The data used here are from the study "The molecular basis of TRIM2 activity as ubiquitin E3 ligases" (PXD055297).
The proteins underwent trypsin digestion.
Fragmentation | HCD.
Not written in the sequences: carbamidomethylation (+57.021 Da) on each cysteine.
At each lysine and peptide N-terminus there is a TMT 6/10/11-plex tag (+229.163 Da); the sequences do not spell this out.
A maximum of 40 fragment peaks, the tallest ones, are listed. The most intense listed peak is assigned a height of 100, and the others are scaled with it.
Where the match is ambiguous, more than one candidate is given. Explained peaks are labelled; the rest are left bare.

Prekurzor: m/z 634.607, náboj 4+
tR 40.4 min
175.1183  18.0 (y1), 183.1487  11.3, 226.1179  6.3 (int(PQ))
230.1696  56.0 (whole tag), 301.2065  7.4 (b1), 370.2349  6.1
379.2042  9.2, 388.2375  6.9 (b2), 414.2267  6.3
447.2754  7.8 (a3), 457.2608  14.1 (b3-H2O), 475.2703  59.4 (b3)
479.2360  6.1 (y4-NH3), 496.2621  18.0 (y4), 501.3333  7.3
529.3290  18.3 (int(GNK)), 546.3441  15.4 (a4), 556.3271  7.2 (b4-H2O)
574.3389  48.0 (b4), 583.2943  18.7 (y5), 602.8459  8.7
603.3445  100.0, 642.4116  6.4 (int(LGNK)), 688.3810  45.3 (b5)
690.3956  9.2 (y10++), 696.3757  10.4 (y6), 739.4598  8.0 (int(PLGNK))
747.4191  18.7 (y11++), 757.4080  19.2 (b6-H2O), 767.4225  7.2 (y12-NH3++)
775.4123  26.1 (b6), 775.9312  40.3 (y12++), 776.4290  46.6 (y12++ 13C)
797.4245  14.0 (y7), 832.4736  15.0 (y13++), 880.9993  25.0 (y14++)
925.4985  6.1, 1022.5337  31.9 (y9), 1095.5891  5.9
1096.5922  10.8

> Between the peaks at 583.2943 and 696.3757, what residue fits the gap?
Spacing 113.0814 -> leucine or isoleucine (L/I), residue mass 113.0841.

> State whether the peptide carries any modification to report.
None to report.

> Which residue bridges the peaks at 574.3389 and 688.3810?
A difference of 114.0421 is observed; it matches asparagine (N), residue mass 114.0429.

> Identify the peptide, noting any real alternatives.
ASSVNSPLGNKPQTLSPSHR
Conf.: 99%

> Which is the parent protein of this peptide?
Zinc finger C2HC domain-containing protein 1A (Zc2hc1a, Q8BJH1, Mus musculus), residues 207 to 226.